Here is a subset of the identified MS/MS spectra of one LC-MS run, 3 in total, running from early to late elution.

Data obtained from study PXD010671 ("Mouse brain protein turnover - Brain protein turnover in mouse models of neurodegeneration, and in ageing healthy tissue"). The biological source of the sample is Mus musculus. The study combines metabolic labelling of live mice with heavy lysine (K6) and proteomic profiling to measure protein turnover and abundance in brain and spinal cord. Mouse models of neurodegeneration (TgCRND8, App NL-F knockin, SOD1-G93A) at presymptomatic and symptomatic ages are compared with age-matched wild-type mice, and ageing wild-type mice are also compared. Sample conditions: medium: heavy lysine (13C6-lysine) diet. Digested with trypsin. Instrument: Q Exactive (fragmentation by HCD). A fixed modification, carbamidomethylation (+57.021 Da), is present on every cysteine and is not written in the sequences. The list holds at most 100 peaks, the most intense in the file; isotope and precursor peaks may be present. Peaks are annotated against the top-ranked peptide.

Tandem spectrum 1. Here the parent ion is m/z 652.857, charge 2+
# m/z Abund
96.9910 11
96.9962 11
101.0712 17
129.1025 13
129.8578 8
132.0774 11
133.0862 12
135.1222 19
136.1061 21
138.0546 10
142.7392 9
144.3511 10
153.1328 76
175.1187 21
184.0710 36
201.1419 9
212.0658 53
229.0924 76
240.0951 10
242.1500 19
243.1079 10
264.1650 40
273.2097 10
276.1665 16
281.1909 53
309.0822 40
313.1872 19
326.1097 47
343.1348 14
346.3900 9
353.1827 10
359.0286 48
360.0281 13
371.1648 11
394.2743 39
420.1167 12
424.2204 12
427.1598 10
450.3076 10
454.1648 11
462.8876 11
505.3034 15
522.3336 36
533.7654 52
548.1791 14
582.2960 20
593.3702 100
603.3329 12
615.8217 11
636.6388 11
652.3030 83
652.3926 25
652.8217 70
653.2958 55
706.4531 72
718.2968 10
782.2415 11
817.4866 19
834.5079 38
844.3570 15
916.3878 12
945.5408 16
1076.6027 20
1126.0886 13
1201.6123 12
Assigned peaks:
101.0712  Q immonium
135.1222  y1-H2O
136.1061  y1-NH3
153.1328  y1
212.0658  b2-NH3
229.0924  b2
242.1500  int(QL)
243.1079  int(NQ)
264.1650  y2-NH3
281.1909  y2
313.1872  int(QLA)
326.1097  b3-NH3
343.1348  b3
371.1648  int(NQQ)
394.2743  y3
454.1648  b4-NH3
505.3034  y4-NH3
522.3336  y4
593.3702  y5
706.4531  y6
817.4866  y7-NH3
834.5079  y7
945.5408  y8-NH3
1076.6027  y9
Possible sequences: {"NNNQQLAQLQK[Label:13C(6)]": "secure"}
Species: Mus musculus
Measured neutral mass: 1303.699 Da
Residues whose order the peaks leave open: none

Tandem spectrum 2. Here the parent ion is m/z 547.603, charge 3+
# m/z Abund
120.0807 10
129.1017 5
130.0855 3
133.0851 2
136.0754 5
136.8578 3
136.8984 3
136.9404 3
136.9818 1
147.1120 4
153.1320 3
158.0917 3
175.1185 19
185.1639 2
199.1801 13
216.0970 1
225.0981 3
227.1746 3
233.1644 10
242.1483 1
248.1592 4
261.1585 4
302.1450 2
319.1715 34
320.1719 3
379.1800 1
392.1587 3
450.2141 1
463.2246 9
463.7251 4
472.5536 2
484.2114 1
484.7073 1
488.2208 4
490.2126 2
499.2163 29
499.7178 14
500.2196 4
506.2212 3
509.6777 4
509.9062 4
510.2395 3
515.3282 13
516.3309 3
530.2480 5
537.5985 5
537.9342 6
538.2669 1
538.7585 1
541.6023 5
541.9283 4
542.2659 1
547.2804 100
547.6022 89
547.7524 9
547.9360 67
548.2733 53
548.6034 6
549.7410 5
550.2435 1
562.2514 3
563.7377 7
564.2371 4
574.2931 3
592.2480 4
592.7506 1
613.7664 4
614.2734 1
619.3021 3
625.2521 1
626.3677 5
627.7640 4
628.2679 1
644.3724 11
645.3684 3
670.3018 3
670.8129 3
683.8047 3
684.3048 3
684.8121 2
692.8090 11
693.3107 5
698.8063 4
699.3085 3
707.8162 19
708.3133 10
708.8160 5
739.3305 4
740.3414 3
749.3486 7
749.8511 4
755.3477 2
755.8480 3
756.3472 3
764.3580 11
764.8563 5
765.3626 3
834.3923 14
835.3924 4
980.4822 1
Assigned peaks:
136.0754  Y immonium
158.0917  y1-NH3
175.1185  y1
199.1801  a2
227.1746  b2
242.1483  int(GAL)
509.9062  y14^3
510.2395  y14^3 iso1
515.3282  y5
516.3309  y5 iso1
541.6023  parent-H2O^3
541.9283  parent-NH3^3
542.2659  parent-NH3^3 iso1
547.6022  parent^3
547.9360  parent^3 iso1
548.2733  parent^3 iso2
548.6034  parent^3 iso3
562.2514  y11^2
626.3677  y6-H2O
644.3724  y6
698.8063  y13-H2O^2
699.3085  y13-H2O^2 iso1
707.8162  y13^2
708.3133  y13^2 iso1
708.8160  y13^2 iso2
755.3477  y14-H2O^2
755.8480  y14-NH3^2
756.3472  y14-NH3^2 iso1
764.3580  y14^2
764.8563  y14^2 iso1
765.3626  y14^2 iso2
Possible sequences: {"IIYQAASPDEGALVR plus a calcium ion in place of two protons (+37.947 Da), site not determined": "probable"}
Species: Mus musculus
Measured neutral mass: 1639.787 Da

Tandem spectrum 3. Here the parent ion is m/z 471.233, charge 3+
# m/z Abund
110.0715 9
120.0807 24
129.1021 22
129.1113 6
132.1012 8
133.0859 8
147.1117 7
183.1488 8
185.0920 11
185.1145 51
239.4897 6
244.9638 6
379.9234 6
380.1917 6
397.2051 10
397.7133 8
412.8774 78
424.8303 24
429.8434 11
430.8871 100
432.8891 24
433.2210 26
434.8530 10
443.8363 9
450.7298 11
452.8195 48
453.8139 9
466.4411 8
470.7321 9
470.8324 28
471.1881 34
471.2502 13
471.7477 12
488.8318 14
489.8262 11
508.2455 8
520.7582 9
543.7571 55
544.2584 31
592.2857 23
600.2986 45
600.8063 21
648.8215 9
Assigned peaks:
120.0807  F immonium
132.1012  y1
185.0920  a2
397.2051  b4
432.8891  y11^3
433.2210  y11^3 iso1
450.7298  y7^2
508.2455  y8^2
543.7571  y9^2
544.2584  y9^2 iso1
600.2986  y10^2
648.8215  y11^2
Possible sequences: {"DPLADLNIKDFL, carrying a potassium ion in place of a proton (+37.956 Da) at an undetermined site": "probable"}
Species: Mus musculus
Measured neutral mass: 1410.677 Da